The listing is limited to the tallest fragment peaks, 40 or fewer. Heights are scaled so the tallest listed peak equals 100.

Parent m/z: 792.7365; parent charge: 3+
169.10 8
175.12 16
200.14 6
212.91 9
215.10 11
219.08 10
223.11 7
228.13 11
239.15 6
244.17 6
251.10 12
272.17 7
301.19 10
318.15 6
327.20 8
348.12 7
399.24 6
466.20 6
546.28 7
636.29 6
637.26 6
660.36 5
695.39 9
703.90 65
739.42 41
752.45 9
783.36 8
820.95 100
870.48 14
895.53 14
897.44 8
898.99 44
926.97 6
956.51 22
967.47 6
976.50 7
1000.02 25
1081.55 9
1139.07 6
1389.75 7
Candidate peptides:
* VDYSDGVYAPSGGGRPNPLVISR, 0.99
Mods: none
Molecular formula: C104H162N30O34
Calculated mass: 2375.1870 Da
Share of listed intensity explained: 71%
Backbone bonds with an ion: 11 of 22
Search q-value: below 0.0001
Protein: NAD(P)H oxidase (H2O2-forming) (DPMN_117365, A0A9D4KQH8)
Protein positions: 53-75
Peak labels:
m/z 169.10: internal AP
m/z 175.12: y1
m/z 215.10: b2
m/z 223.11: internal YS-CO
m/z 251.10: internal YS
m/z 695.39: y14-NH3^2
m/z 703.90: y14^2
m/z 739.42: y15^2
m/z 820.95: y16^2
m/z 870.48: y17^2
m/z 895.53: y8
m/z 898.99: y18^2
m/z 956.51: y19^2
m/z 1000.02: y20^2
m/z 1081.55: y21^2
m/z 1139.07: y22^2
m/z 1389.75: y14-NH3

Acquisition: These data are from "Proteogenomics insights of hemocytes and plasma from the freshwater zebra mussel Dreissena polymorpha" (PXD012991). Derived from Dreissena polymorpha. Digestion enzyme: trypsin. The spectra were recorded on Q Exactive.